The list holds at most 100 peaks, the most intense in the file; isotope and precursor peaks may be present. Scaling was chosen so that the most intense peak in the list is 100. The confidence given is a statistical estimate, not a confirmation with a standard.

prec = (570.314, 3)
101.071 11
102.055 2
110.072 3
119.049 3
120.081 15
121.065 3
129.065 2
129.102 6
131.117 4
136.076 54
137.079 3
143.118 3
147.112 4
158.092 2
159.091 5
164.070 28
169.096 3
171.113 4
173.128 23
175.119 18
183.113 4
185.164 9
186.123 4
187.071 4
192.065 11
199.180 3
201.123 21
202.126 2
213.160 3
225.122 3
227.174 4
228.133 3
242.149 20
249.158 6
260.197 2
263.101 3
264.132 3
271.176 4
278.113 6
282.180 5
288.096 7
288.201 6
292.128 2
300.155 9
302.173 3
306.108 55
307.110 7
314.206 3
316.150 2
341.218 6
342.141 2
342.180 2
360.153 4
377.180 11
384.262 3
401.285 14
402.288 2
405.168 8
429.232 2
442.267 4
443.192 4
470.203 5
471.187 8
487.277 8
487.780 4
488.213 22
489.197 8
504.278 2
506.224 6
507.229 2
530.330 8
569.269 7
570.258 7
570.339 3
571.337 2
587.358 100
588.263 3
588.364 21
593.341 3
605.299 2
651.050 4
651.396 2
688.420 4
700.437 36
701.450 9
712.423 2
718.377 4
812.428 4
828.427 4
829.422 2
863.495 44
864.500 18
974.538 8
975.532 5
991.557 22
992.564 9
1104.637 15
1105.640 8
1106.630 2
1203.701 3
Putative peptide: (+27.99)-YNVTVIQYIGELLR
Confidence in the match: 0.85
Alternative assignments: another sequence or form [0.15]
Modified residues: formylation on the N-terminus
Bonds covered: 12 of 13
Protein match: Long-chain fatty acid transport protein 2 (Slc27a2, O35488)
Organism: Mus musculus
Observed mass: 1707.920 Da
Annotation:
immonium Q 101.071
immonium E 102.055
immonium Y 136.076
immonium Y iso1 137.079
internal-IG-CO 143.118
y1-NH3+ 158.092
a1+ 164.070
internal-IG 171.113
internal-VT-CO 173.128
y1+ 175.119
internal-VT-H2O 183.113
internal-VI-CO 185.164
internal-GE 187.071
b1+ 192.065
internal-LL-CO 199.180
internal-VT 201.123
internal-VT iso1 202.126
internal-VI 213.160
internal-LL 227.174
internal-IQ 242.149
internal-QY-CO 264.132
y2-NH3+ 271.176
a2+ 278.113
b2-H2O+ 288.096
y2+ 288.201
internal-QY 292.128
internal-IGE 300.155
b2+ 306.108
b2+ iso1 307.110
internal-TVI 314.206
internal-VIQ 341.218
a3+ 377.180
y3-NH3+ 384.262
y3+ 401.285
y3+ iso1 402.288
internal-TVIQ 442.267
y8-H2O++ 487.277
y8-H2O++ iso1 487.780
b4-H2O+ 488.213
b4-NH3+ 489.197
internal-VIQY 504.278
b4+ 506.224
b4+ iso1 507.229
y4+ 530.330
y5+ 587.358
b5-NH3+ 588.263
y5+ iso1 588.364
b5+ 605.299
y6+ 700.437
b6+ 718.377
b7-H2O+ 828.427
y7+ 863.495
y7+ iso1 864.500
y8-NH3+ 974.538
y8-NH3+ iso1 975.532
y8+ 991.557
y8+ iso1 992.564
y9+ 1104.637
y9+ iso1 1105.640
y10+ 1203.701

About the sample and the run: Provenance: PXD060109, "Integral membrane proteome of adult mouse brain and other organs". Sample from Mus musculus. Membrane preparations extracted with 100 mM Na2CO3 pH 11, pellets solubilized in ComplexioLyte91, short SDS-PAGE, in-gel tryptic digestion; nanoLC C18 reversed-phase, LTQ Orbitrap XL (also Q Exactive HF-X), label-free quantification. The sample: genotype: wild type; material: kidney; extract: integral membrane fraction (carbonate-extracted); time: adult. Proteins were digested with trypsin.